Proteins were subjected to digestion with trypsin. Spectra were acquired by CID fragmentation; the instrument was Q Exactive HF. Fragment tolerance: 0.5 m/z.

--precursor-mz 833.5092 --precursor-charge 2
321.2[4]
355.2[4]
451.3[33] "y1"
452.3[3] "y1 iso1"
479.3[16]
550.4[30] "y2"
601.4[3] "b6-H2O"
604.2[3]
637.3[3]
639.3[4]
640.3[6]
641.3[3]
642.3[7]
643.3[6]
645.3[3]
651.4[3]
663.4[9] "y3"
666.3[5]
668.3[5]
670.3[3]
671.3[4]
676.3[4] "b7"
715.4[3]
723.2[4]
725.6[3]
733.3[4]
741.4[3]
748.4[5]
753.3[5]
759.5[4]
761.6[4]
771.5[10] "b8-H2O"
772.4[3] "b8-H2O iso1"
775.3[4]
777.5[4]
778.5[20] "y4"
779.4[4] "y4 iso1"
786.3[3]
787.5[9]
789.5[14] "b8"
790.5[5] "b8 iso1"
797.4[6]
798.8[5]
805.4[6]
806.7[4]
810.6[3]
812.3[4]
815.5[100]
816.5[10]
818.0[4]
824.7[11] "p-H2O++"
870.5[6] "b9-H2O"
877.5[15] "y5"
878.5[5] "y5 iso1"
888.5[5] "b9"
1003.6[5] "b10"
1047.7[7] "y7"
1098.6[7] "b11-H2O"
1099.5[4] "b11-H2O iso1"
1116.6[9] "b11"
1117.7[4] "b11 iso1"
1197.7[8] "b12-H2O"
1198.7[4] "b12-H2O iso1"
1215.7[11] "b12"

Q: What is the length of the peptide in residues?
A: Peptide length = 13 residues.

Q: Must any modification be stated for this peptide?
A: Yes, the peptide has a TMTpro tag on K13.

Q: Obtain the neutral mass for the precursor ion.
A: The m/z less the proton mass (1.00728), all multiplied by 2, is 1665.004 Da.

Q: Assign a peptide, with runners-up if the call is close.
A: VFSATLGLVDIVK[+304.2071] - secure

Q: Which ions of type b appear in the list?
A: b7, b8, b9, b10, b11 and b12.

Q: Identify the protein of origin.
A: Poly [ADP-ribose] polymerase 1 (PARP1, P09874), residues 552 to 564.

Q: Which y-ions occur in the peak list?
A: y1, y2, y3, y4, y5 and y7.

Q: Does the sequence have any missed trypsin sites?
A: Zero missed sites.